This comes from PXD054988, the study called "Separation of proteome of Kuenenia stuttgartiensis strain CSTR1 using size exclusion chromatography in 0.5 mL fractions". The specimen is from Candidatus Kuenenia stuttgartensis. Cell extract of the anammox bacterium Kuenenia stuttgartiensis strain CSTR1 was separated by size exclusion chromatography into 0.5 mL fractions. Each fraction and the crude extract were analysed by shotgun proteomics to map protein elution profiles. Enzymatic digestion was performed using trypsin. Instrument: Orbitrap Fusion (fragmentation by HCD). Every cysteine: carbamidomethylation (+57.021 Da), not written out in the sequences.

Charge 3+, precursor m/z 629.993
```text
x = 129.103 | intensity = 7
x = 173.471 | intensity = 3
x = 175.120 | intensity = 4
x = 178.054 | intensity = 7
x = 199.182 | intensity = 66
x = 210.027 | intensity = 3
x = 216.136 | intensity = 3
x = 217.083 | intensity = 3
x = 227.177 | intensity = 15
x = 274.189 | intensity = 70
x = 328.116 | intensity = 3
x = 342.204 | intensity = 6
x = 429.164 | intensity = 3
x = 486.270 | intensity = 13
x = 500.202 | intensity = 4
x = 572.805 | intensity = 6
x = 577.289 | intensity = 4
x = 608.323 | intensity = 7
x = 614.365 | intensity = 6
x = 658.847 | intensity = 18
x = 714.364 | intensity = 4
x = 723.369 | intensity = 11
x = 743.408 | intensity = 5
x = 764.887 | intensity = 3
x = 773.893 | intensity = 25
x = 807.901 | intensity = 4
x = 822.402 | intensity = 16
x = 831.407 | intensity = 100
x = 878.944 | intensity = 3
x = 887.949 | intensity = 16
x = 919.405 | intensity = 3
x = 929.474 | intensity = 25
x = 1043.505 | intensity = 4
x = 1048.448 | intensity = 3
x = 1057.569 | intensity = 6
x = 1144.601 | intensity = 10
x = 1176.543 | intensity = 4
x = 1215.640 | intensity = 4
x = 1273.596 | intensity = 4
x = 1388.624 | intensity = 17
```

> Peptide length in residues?
17 amino acid residues.

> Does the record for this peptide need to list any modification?
None to report.

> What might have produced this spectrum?
LIDTETASKGEEKPDVR
Assignment confidence: almost certain, 99%

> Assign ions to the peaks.
175.120 y1 +R; 274.189 y2 +V; 486.270 y4 +PD; 614.365 y5 +K; 743.408 y6 +E; 929.474 y8 +GE; 1057.569 y9 +K; 1144.601 y10 +S; 572.805 y10²⁺; 1215.640 y11 +A; 608.323 y11²⁺; 658.847 y12²⁺ +T; 723.369 y13²⁺ +E; 773.893 y14²⁺ +T; 887.949 y16²⁺ +ID; 227.177 b2 +LI; 342.204 b3 +D; 831.407 b8; 807.901 b15²⁺; 714.364 y13-H2O²⁺; 764.887 y14-H2O²⁺; 822.402 y15-H2O²⁺; 878.944 y16-H2O²⁺; 199.182 a2; 216.136 internal SK; 217.083 internal DT

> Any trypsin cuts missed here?
missed=1; after K9.